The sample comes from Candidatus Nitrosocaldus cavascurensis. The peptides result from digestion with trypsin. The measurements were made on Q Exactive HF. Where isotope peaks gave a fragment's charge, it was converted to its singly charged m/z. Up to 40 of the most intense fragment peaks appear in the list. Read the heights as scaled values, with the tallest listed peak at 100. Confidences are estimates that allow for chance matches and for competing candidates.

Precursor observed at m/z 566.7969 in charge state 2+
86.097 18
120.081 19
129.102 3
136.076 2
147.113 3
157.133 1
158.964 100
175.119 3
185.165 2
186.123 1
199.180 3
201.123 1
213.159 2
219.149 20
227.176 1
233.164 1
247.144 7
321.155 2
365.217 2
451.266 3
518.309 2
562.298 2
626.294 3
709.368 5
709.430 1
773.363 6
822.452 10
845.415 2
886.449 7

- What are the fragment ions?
  y1 +K 147.113, y3 +AF 365.217, y5 +NM(+15.99) 626.294, y6 +F 773.363, y7 +I 886.449, b2 +FV 247.144, y1-H2O 129.102, y5-CH4SO 562.298, y6-CH4SO 709.368, y7-CH4SO 822.452, a2 219.149, imm. L/I 86.097, imm. F 120.081

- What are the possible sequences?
  #1 FVIFNM(+15.99)AFK, near certain, 99%

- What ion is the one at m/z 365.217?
  It is y3 at m/z 365.217: the last 3 residues (AFK), charge 1+.

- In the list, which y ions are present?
  y1, y3, y5, y6 and y7.

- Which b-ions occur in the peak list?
  b2.